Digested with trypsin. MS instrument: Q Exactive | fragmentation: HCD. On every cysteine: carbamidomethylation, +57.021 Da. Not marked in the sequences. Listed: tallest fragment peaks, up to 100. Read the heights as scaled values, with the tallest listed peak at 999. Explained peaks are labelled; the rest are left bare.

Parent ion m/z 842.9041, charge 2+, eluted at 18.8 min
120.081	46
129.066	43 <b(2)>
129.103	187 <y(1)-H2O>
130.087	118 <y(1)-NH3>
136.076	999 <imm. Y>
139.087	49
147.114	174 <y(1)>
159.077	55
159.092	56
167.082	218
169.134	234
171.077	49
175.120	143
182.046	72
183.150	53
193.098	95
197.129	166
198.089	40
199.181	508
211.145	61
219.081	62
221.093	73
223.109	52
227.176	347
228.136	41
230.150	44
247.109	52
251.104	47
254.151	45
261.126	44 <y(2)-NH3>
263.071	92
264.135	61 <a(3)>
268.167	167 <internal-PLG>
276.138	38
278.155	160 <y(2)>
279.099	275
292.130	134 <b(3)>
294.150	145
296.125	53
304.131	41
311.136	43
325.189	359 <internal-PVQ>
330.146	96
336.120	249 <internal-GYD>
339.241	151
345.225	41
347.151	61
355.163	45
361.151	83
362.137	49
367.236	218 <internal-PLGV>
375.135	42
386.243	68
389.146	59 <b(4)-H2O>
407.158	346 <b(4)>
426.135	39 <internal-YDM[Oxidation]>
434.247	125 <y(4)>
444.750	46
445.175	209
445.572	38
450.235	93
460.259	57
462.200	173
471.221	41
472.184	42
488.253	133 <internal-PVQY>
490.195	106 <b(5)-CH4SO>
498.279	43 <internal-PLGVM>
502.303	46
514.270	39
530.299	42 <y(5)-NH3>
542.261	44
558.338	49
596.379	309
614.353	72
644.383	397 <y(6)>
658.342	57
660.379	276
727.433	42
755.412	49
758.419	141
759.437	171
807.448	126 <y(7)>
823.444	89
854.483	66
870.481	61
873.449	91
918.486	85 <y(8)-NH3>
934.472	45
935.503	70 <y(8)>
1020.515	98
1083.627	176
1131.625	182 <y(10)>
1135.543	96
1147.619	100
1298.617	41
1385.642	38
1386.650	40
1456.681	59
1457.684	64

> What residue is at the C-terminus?
K (lysine).

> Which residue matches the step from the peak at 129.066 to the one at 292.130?
Observed 163.064, residue mass 163.063, matched to tyrosine (Y).

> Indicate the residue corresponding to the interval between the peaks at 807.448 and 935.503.
Delta = 128.055; match: glutamine (Q) (residue mass 128.059).

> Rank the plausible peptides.
AGYDM[Oxidation]PVQYPLGVMK (almost certain, 98%)

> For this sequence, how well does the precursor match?
The error is -3.8 ppm, given a calculated m/z of 842.9073.